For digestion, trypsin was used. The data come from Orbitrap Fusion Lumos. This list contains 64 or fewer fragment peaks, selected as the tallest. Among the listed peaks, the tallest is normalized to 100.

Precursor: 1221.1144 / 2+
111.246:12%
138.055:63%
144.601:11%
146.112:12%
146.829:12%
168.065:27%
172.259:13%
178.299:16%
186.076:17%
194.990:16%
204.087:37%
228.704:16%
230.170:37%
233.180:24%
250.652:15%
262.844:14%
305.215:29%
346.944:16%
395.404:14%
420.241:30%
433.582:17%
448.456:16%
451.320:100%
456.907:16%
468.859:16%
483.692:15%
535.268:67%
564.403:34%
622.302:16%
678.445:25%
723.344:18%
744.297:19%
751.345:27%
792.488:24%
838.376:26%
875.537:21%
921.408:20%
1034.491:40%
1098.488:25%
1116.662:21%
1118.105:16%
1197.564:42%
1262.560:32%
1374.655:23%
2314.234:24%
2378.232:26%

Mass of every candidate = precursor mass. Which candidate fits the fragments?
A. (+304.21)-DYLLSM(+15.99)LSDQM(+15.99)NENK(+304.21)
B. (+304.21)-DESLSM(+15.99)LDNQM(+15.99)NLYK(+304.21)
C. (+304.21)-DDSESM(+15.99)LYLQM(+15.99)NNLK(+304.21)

(+304.21)-DDSESM(+15.99)LYLQM(+15.99)NNLK(+304.21), candidate C. Count the b and y ions that match: 2 for A, 2 for B and 11 for C.

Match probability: 99%
Interpreted peaks:
y1	451.320
y2	564.403
y3	678.445
y4	792.488
b1	420.241
b2	535.268
b3	622.302
b4	751.345
b5	838.376
b7	1098.488
b9	1374.655
y7-CH4SO	1116.662
b6-CH4SO	921.408
b7-CH4SO	1034.491
b8-CH4SO	1197.564
a4	723.344
cleaved tag	305.215